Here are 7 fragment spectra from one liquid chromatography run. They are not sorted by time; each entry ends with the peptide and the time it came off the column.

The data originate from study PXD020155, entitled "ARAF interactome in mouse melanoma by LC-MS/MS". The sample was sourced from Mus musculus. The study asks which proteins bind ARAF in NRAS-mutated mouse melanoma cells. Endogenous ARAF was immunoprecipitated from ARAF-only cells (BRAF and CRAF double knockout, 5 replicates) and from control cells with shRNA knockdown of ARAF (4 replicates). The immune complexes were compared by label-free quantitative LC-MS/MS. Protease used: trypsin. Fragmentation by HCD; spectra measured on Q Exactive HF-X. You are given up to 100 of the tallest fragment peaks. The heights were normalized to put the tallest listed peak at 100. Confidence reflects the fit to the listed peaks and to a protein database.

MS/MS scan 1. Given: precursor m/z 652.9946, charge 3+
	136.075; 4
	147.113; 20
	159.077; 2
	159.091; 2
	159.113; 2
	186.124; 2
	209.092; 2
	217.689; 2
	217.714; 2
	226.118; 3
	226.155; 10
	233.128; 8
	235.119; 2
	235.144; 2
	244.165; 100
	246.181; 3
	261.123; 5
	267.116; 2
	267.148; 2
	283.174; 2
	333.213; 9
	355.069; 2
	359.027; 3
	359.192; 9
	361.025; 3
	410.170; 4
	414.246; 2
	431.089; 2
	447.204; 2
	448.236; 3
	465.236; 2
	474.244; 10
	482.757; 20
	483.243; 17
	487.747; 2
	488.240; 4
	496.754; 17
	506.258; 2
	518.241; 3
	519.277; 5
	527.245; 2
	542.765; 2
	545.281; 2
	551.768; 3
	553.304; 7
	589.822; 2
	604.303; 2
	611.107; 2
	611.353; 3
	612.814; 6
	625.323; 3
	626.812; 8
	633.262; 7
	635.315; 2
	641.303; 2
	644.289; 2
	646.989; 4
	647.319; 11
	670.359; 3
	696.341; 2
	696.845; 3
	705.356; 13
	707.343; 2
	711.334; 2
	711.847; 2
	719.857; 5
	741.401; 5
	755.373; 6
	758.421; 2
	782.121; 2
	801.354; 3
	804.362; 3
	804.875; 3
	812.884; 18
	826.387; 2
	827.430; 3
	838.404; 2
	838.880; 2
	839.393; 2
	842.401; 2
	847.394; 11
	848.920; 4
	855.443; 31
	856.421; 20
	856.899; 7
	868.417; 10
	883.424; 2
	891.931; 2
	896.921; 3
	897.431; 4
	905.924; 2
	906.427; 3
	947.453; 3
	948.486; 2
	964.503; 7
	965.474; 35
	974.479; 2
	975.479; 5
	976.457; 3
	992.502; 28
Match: GSLRQQANHPYWADSVK, probability 0.99
Annotation: imm(Y) (136.075); y1 (147.113); imm(W) (159.091); int(PY-CO) (233.128); int(HP) (235.119); y2 (246.181); int(PY) (261.123); y3 (333.213); b4 (414.246); int(PYW) (447.204); y4 (448.236); y8++ (483.243); b9-H2O++ (487.747); b9-NH3++ (488.240); b9++ (496.754); int(PYWA) (518.241); y5 (519.277); y9-H2O++ (542.765); b10++ (545.281); y9++ (551.768); b11++ (626.812); int(PYWAD) (633.262); p-H2O+++ (646.989); p-NH3+++ (647.319); b6 (670.359); y6 (705.356); b12-NH3++ (711.334); b12++ (719.857); b7 (741.401); b13++ (755.373); b14++ (812.884); b15-H2O++ (847.394); b8 (855.443); y7 (868.417); b16-H2O++ (896.921); y8-H2O (947.453); a9 (964.503); y8 (965.474); b9-NH3 (975.479); b9 (992.502)
RT (min): 33.6

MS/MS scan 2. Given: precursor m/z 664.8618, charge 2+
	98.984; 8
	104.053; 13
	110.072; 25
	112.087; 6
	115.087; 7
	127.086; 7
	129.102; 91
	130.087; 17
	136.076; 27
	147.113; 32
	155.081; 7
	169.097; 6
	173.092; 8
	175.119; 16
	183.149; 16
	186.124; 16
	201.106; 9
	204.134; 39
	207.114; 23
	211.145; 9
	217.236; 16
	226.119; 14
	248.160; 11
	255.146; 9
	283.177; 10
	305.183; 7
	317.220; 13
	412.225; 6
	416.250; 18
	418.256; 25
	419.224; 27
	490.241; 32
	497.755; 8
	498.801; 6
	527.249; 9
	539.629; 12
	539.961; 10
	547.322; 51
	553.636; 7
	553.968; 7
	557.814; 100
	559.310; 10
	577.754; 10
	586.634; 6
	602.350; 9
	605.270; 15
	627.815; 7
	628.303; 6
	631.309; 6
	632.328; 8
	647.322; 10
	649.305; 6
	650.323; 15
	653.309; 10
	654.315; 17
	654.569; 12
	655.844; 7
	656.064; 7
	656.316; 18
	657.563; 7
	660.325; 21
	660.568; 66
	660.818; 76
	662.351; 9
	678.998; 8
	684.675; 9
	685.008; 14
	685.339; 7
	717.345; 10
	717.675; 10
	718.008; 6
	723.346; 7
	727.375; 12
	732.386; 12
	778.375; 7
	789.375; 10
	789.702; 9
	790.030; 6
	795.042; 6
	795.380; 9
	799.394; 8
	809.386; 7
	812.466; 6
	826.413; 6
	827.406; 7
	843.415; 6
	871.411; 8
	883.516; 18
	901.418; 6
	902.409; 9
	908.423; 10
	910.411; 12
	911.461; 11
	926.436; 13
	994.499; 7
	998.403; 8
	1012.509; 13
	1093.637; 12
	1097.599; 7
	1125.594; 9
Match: VDVRQEPSTLGK, probability 0.99
Annotation: imm(R-NH3) (112.087); y1-H2O (129.102); y1-NH3 (130.087); y1 (147.113); y2-H2O (186.124); y2 (204.134); y3 (317.220); b9-H2O++ (497.755); y10++ (557.814); y6 (602.350); b6 (727.375); b8 (911.461); b9-H2O (994.499); b9 (1012.509); y10-NH3 (1097.599); b10 (1125.594)
RT (min): 30.6

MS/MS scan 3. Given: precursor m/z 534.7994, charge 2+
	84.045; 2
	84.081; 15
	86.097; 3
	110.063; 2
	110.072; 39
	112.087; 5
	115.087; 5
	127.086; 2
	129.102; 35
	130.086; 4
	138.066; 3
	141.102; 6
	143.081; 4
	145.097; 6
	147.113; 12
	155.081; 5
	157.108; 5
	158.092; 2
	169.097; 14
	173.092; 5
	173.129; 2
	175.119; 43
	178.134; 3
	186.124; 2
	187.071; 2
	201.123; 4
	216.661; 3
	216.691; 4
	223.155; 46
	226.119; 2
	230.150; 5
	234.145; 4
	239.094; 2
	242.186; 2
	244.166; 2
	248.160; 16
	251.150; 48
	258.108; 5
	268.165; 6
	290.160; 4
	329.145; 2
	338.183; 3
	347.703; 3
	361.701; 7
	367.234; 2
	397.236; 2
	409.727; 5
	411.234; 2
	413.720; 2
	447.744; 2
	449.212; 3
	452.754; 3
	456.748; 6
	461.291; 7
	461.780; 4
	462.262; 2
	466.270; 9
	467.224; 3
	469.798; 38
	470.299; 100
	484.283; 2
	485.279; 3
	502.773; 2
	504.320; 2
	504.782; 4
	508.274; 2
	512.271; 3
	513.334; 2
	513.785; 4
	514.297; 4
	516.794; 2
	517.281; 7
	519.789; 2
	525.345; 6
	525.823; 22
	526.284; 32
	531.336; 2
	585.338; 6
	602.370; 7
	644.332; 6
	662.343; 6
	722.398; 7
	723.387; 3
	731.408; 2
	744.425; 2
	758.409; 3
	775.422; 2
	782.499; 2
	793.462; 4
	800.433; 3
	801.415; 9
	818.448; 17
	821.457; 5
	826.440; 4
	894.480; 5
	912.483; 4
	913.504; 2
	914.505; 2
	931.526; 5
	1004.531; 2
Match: HLSEASIRR, probability 0.99
Annotation: imm(E-H2O) (84.045); imm(L/I) (86.097); imm(H) (110.072); imm(R-NH3) (112.087); y1-H2O (157.108); y1-NH3 (158.092); y1 (175.119); a2 (223.155); b2 (251.150); b3 (338.183); y7++ (409.727); b8++ (447.744); b4-H2O (449.212); y8++ (466.270); b4 (467.224); p-NH3++ (526.284); y4 (531.336); y5 (602.370); y7-H2O (800.433); y7-NH3 (801.415); y7 (818.448); b8 (894.480); y8-NH3 (914.505); y8 (931.526)
RT (min): 20.3

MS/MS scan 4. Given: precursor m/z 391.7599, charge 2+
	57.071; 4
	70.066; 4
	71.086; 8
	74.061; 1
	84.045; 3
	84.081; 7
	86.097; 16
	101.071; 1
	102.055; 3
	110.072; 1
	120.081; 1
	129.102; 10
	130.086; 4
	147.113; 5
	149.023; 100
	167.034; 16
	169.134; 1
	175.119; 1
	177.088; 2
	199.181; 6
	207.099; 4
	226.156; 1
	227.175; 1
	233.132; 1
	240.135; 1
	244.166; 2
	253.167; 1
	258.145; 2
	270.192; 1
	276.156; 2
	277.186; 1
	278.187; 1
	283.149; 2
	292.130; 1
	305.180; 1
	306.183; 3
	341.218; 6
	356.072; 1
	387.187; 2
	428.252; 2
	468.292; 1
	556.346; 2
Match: LLKSPPK, probability 0.99
Annotation: imm(P) (70.066); imm(K-NH3) (84.081); imm(L/I) (86.097); y1-H2O (129.102); y1-NH3 (130.086); y1 (147.113); a2 (199.181); y2-H2O (226.156); b2 (227.175); y2 (244.166); y3 (341.218); y4 (428.252); y5 (556.346)
RT (min): 20.3

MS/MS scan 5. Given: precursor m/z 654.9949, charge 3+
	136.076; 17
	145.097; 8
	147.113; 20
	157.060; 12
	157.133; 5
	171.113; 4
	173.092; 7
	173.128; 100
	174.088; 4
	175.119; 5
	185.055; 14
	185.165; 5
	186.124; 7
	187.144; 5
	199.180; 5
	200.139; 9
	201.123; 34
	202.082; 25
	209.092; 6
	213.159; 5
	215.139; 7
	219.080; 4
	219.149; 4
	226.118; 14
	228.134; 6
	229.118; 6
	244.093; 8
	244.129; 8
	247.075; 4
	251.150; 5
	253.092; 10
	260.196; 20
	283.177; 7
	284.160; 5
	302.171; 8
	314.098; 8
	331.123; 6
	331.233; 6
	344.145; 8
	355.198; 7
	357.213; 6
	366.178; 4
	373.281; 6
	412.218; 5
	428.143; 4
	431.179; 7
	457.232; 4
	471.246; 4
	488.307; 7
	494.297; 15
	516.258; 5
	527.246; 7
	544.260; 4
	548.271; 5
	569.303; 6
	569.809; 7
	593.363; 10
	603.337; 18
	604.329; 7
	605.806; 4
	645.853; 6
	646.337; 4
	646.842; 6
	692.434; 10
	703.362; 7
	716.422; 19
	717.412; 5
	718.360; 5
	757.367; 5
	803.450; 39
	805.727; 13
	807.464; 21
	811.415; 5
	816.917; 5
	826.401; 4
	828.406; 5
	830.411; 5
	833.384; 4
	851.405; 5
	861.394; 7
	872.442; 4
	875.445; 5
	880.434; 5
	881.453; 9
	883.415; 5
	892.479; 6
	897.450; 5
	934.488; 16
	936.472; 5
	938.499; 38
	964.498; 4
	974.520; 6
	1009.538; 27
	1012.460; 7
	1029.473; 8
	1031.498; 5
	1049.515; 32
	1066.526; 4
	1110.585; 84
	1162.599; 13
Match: SNENLDKIDMSLDDIIK, probability 0.99
Annotation: y1 (147.113); a2 (174.088); b2-NH3 (185.055); y3++ (187.144); b2 (202.082); y2 (260.196); y5++ (302.171); b3-NH3 (314.098); b3 (331.123); int(LDD) (344.145); int(LDK) (357.213); y3 (373.281); b4-NH3 (428.143); int(SLDD) (431.179); int(LDDI) (457.232); y4 (488.307); y9-H2O++ (516.258); y5 (603.337); y11++ (645.853); y12++ (703.362); y6 (716.422); y7 (803.450); y14++ (816.917); y15-H2O++ (872.442); y15++ (881.453); y8 (934.488); b9-NH3 (1012.460); b9 (1029.473); y9-H2O (1031.498); y9 (1049.515); y10 (1162.599)
Apparently also in the isolation window: TVTAMDVVYALK, 2+, precursor 655.86. Ions: b2 (201.123); y3 (331.233); y4 (494.297); y5 (593.363); y6 (692.434); y7 (807.464); y8 (938.499); y9 (1009.538); y10 (1110.585)
RT (min): 76.3

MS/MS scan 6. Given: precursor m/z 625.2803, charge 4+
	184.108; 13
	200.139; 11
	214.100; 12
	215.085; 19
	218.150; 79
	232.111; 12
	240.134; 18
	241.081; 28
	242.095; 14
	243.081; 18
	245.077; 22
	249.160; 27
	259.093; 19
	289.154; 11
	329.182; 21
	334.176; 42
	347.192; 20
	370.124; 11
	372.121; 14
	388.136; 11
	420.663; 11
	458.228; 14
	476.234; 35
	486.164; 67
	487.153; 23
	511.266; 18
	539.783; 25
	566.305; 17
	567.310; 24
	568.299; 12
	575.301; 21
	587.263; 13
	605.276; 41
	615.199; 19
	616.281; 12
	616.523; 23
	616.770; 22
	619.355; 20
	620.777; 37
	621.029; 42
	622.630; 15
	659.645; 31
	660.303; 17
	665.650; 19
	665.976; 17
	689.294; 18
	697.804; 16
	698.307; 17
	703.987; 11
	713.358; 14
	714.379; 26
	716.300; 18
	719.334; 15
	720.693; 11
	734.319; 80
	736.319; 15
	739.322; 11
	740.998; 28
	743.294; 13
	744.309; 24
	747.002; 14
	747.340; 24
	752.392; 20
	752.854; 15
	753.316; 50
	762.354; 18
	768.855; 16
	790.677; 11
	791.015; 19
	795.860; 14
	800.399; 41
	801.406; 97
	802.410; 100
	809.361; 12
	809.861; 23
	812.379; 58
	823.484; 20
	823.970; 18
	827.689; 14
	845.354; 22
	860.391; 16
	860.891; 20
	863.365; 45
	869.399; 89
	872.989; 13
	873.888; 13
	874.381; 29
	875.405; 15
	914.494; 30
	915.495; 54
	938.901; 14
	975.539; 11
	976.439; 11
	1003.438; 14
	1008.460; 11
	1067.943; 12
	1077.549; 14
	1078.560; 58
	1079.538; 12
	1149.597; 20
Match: QMEDEKNSFREQLEEEEEAK, probability 0.99
Annotation: y2-H2O (200.139); y2 (218.150); a2 (232.111); int(EE-H2O) (241.081); b2-H2O (242.095); b2-NH3 (243.081); int(ED) (245.077); int(EE) (259.093); y3-H2O (329.182); y3 (347.192); int(EEE-H2O) (370.124); b3-NH3 (372.121); int(EEE) (388.136); y4-H2O (458.228); y4 (476.234); b4-H2O (486.164); b4-NH3 (487.153); y5-H2O (587.263); y5 (605.276); b5-H2O (615.199); p-H2O++++ (620.777); p-NH3++++ (621.029); y15+++ (622.630); y16+++ (665.650); b11-NH3++ (689.294); b11++ (697.804); b11++ 13C (698.307); y17+++ (703.987); y6-H2O (716.300); y6 (734.319); b6-H2O (743.294); y18+++ (747.002); y18+++ 13C (747.340); b12-NH3++ (753.316); y12++ (768.855); y19+++ (790.677); y19+++ 13C (791.015); b13-H2O++ (809.361); b13-NH3++ (809.861); y13++ (812.379); y7-H2O (845.354); y14-H2O++ (860.391); y14-NH3++ (860.891); y7 (863.365); y14++ (869.399); b14-H2O++ (873.888); b14-NH3++ (874.381); b15-NH3++ (938.901); y8 (976.439); b16-NH3++ (1003.438); b17-NH3++ (1067.943)
RT (min): 44.2

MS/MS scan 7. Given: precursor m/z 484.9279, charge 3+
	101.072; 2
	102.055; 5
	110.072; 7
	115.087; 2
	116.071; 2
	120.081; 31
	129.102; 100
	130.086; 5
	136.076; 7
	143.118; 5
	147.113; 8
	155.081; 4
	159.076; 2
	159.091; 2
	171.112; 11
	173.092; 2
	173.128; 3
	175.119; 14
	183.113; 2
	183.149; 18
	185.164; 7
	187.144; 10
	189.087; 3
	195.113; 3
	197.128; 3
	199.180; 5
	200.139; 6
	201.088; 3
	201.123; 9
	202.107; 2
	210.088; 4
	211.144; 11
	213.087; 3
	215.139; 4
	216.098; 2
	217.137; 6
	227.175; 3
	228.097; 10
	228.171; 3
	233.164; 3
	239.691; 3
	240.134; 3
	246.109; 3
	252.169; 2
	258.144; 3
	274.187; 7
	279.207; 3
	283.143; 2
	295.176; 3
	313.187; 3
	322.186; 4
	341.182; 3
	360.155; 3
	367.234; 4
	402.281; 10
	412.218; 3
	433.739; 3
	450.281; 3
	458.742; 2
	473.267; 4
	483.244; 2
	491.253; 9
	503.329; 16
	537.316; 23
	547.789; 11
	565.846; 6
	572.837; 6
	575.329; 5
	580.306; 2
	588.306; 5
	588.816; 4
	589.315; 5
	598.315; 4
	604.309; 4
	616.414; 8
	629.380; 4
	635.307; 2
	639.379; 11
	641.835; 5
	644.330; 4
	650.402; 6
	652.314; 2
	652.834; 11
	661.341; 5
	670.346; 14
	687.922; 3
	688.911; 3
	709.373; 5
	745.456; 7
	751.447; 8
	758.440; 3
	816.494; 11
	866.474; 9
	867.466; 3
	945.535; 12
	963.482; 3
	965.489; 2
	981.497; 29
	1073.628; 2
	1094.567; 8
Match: IGSTIDDTISKFR, probability 0.99
Annotation: imm(F) (120.081); a2 (143.118); b2 (171.112); y1 (175.119); int(GST-H2O) (228.097); b3-H2O (240.134); int(GST) (246.109); b3 (258.144); y2 (322.186); b4-H2O (341.182); y7++ (433.739); y3 (450.281); y8++ (491.253); y4 (537.316); y9++ (547.789); y10-H2O++ (589.315); y10++ (598.315); y11++ (641.835); y5 (650.402); y12-H2O++ (661.341); y12++ (670.346); y6 (751.447); y7 (866.474); y8-H2O (963.482); y8 (981.497)
RT (min): 55.2